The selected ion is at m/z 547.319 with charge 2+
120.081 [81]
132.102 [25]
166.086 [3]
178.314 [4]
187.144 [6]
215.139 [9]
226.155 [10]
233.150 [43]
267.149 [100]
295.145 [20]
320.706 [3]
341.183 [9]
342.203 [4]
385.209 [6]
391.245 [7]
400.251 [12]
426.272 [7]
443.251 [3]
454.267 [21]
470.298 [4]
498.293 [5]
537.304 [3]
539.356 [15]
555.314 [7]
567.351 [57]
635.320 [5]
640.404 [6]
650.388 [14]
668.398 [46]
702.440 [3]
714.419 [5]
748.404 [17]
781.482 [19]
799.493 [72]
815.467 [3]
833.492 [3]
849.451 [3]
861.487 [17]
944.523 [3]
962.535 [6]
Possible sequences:
* FFPKDILTL (secure, 99%)
PTMs: none
Molecular formula: C55H84N10O13
Calculated mass: 1092.6219 Da
Matched intensity: 87%
Bonds covered: 6 of 8
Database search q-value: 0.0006
Organism: Homo sapiens
Observed mass: 1092.623 Da
Residues whose order the peaks leave open: K4-D5
Matched peaks:
- 120.081: immonium F
- 132.102: y1
- 215.139: y2-H2O
- 226.155: int. PK
- 233.150: y2
- 267.149: a2
- 295.145: b2
- 341.183: int. PKD
- 342.203: int. DIL
- 391.245: y7-H2O(2+)
- 400.251: y7(2+)
- 443.251: int. DILT
- 454.267: int. PKDI
- 470.298: int. KDIL
- 567.351: int. PKDIL
- 635.320: b5
- 668.398: int. PKDILT
- 702.440: y6
- 748.404: b6
- 781.482: y7-H2O
- 799.493: y7
- 833.492: a7
- 861.487: b7
- 944.523: b8-H2O
- 962.535: b8

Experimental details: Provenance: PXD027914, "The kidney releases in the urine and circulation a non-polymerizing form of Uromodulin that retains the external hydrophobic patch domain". Source species: Homo sapiens. Experimental condition: method: Orbitrap Fusion Lumos, chymotrypsin digest, EThcD. The digestion used chymotrypsin. Fragmentation: HCD.